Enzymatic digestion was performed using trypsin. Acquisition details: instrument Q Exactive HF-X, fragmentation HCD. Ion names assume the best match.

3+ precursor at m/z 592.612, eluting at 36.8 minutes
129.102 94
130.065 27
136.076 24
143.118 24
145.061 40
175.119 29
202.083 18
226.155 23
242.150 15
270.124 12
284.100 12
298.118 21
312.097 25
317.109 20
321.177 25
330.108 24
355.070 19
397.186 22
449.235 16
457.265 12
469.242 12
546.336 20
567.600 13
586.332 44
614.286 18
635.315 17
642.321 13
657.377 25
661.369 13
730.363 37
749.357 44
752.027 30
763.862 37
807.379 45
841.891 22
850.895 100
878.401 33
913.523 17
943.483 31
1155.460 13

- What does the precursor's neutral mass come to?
  1774.814 Da = 3 × (m/z − 1.00728).

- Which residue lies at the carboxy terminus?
  K, that is, lysine.

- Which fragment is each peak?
  321.177 = y3 | 449.235 = y4 | 635.315 = y5 | 749.357 = y6 | 878.401 = y7 | 730.363 = y12++ | 145.061 = b2 | 202.083 = b3 | 317.109 = b4 | 129.102 = y1-H2O | 807.379 = y14-H2O++ | 469.242 = internal PKEN

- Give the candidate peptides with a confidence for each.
  SGGDPKENIENWQSSK - 0.99

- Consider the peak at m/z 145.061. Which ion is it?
  m/z 145.061 is b2: the first 2 residues (SG), charge 1+.

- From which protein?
  Pre-mRNA cleavage complex 2 protein Pcf11 (Pcf11, G3X9Z4), residues 578 to 593.